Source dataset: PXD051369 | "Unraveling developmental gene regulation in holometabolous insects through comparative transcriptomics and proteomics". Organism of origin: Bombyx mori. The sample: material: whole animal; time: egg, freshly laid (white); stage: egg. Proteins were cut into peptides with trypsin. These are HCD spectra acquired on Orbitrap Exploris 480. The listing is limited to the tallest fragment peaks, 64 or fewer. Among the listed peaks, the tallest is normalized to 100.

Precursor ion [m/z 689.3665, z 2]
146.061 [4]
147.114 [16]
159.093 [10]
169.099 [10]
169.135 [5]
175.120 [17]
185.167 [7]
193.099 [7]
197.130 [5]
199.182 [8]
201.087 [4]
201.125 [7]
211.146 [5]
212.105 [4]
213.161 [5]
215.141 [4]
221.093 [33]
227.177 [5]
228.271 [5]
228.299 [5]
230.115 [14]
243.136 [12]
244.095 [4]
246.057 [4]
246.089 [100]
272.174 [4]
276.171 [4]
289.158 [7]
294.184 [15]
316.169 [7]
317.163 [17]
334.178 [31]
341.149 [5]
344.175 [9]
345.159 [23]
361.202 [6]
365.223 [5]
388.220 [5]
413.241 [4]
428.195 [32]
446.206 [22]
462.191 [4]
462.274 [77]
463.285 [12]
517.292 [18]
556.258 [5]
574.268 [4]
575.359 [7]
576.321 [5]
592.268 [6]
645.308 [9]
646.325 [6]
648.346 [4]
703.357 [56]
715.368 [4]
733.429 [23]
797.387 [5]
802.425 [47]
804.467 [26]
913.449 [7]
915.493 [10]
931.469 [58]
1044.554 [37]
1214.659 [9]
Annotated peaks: immonium W = 159.093, y1+ = 175.120, a2+ = 193.099, b2+ = 221.093, internal GEG = 244.095, b3-H2O+ = 316.169, b3+ = 334.178, y2-NH3+ = 344.175, y2+ = 361.202, internal GLLE = 413.241, y4+ = 517.292, y6+ = 703.357, y7+ = 802.425, y8+ = 931.469, y9+ = 1044.554, y11+ = 1214.659
First choice: YGLLEVGEGVWR
Match probability: 0.99
Modified residues: none
Molecular formula: C64H96N16O18
Calculated monoisotopic mass: 1376.7089 Da
Precursor error: +7.0 ppm
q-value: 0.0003
Protein match: Nuclear pore complex protein Nup85 (A0A8R2AI27)
Residues: 473-484
Organism: Bombyx mori
Observed mass: 1376.718 Da
Stretches of unproven order: G7-E8, G9-V10